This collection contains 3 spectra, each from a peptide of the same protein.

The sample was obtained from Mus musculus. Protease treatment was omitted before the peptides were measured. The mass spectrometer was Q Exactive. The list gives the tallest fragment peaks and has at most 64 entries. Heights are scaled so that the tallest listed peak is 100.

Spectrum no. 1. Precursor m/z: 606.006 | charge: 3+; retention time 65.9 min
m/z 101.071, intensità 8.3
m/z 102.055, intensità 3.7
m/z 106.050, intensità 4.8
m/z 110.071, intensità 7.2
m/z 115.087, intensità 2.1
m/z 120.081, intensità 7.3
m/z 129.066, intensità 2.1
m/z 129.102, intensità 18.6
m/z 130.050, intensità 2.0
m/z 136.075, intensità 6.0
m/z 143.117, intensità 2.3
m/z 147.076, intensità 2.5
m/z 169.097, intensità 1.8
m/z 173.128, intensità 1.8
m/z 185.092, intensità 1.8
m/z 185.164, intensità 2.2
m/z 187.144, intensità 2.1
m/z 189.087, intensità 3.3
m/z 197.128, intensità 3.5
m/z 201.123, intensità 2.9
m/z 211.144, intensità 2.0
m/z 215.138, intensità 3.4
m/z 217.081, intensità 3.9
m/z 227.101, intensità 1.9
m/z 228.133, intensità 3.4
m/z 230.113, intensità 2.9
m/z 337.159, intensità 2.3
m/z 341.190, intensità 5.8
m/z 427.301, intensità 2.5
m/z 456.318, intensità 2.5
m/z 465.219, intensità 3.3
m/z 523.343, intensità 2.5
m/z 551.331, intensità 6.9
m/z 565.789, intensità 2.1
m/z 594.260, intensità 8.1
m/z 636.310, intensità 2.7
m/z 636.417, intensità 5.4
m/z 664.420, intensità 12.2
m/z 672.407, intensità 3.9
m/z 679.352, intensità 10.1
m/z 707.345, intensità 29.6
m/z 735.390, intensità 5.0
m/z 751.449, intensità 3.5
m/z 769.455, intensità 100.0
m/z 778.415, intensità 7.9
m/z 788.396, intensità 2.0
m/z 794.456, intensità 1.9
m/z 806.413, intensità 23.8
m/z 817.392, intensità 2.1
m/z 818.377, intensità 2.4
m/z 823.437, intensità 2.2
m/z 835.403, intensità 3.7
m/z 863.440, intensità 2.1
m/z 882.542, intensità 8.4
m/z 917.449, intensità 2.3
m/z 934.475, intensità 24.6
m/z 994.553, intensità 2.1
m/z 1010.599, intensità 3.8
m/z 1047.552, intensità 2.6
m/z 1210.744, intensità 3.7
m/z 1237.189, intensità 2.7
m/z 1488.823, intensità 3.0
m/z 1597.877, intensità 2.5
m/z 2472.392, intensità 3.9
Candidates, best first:
1. AAGHQELVQIPSRPLLS: 99%
Fragment annotation: immonium Q at 101.071 | immonium E at 102.055 | y1 at 106.050 | immonium H at 110.071 | a2 at 115.087 | int. AG at 129.066 | int. PS at 185.092 | y2-H2O at 201.123 | int. IP at 211.144 | int. VQ at 228.133 | b4 at 337.159 | int. PSR at 341.190 | b5 at 465.219 | int. PSRPL at 551.331 | b6 at 594.260 | y6 at 672.407 | a7 at 679.352 | b7 at 707.345 | y7-H2O at 751.449 | y7 at 769.455 | a8 at 778.415 | b8-H2O at 788.396 | b8 at 806.413 | y8 at 882.542 | b9-NH3 at 917.449 | b9 at 934.475 | y9 at 1010.599 | b10 at 1047.552 | b15 at 1597.877

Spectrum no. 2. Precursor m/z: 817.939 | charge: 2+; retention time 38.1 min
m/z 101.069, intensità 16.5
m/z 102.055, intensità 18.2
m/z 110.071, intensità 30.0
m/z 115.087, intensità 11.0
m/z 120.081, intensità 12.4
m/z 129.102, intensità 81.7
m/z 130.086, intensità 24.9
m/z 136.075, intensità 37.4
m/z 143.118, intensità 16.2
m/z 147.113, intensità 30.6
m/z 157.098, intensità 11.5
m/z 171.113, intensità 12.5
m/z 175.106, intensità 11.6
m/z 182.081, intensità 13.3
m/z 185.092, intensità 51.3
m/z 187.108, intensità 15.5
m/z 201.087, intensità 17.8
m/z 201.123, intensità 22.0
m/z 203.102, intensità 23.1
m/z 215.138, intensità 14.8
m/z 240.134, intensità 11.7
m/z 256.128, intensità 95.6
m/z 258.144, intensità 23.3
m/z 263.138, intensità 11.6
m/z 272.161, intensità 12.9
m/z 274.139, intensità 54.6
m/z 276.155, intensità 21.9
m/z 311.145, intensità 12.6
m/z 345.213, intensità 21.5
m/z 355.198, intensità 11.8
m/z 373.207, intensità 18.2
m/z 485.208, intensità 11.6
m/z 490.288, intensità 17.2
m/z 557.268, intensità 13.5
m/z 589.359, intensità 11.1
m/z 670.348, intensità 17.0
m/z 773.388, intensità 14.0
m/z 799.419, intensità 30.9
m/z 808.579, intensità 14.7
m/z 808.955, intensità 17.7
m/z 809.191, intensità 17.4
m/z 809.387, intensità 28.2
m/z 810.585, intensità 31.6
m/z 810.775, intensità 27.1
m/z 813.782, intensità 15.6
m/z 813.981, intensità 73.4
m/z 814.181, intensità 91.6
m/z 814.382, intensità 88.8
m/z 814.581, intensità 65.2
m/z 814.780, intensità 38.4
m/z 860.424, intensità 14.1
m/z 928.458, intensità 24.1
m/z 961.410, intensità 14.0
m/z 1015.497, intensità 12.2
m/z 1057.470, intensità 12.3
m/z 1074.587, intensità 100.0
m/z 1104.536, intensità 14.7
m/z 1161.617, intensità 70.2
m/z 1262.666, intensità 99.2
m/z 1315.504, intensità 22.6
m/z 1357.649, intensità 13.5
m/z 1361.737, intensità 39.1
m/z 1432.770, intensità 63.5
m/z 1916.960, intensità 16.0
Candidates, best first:
1. TTAVTSPMKEVTLEK: 99%
Fragment annotation: immonium E at 102.055 | y1-H2O at 129.102 | y1-NH3 at 130.086 | int. AV-CO at 143.118 | y1 at 147.113 | int. AV at 171.113 | a2 at 175.106 | b2-H2O at 185.092 | int. VT at 201.123 | b2 at 203.102 | int. TL at 215.138 | b3-H2O at 256.128 | y2-H2O at 258.144 | int. TAV at 272.161 | b3 at 274.139 | y2 at 276.155 | a4 at 345.213 | b4-H2O at 355.198 | b4 at 373.207 | y4 at 490.288 | y5 at 589.359 | y9 at 1074.587 | y10 at 1161.617 | y11 at 1262.666 | y12 at 1361.737 | y13 at 1432.770

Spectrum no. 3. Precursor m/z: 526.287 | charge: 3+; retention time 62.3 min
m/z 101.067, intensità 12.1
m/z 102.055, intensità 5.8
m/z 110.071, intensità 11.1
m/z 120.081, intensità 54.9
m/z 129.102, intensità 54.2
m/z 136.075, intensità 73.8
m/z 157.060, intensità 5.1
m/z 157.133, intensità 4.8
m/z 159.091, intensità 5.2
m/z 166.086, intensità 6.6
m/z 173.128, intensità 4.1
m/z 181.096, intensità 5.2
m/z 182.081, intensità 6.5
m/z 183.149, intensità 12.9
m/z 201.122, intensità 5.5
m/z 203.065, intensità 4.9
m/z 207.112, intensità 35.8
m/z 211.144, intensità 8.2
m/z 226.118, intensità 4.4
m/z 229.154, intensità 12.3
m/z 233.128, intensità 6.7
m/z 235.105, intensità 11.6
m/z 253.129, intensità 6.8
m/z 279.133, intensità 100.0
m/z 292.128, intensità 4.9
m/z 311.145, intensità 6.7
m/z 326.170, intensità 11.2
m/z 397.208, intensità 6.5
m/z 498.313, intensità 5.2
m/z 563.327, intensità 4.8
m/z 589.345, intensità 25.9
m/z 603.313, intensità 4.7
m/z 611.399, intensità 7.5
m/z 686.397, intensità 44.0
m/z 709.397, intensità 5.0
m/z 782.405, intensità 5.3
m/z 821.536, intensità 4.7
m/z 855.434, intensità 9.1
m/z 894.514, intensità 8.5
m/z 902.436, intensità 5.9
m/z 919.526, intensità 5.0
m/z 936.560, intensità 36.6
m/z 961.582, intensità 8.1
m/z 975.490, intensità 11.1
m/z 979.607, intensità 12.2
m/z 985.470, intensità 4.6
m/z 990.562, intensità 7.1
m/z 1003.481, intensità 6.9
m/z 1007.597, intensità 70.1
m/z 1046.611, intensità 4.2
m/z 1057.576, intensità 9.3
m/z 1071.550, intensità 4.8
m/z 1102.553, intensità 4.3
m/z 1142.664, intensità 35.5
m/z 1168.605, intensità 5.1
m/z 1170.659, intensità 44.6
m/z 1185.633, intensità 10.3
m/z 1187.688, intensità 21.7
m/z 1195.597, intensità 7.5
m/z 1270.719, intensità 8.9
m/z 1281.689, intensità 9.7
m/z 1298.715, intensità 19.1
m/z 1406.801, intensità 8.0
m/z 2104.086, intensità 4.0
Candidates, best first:
1. KVNRIPLDAYQPY: 99%
Fragment annotation: immonium Y at 136.075 | y1 at 182.081 | b2-NH3 at 211.144 | int. QP at 226.118 | y2 at 279.133 | int. YQ at 292.128 | int. PLD at 326.170 | int. PLDA at 397.208 | b4 at 498.313 | b5 at 611.399 | b7 at 821.536 | b8-NH3 at 919.526 | b8 at 936.560 | a9 at 979.607 | b9-NH3 at 990.562 | b9 at 1007.597 | a10 at 1142.664 | b10 at 1170.659 | a11 at 1270.719 | b11-NH3 at 1281.689 | b11 at 1298.715

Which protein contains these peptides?
Mitotic interactor and substrate of PLK1 (Misp, Q9D279).

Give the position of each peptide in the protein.
TTAVTSPMKEVTLEK (215-229), AAGHQELVQIPSRPLLS (285-301), KVNRIPLDAYQPY (384-396).

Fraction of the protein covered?
45 of 648 residues; coverage 7%.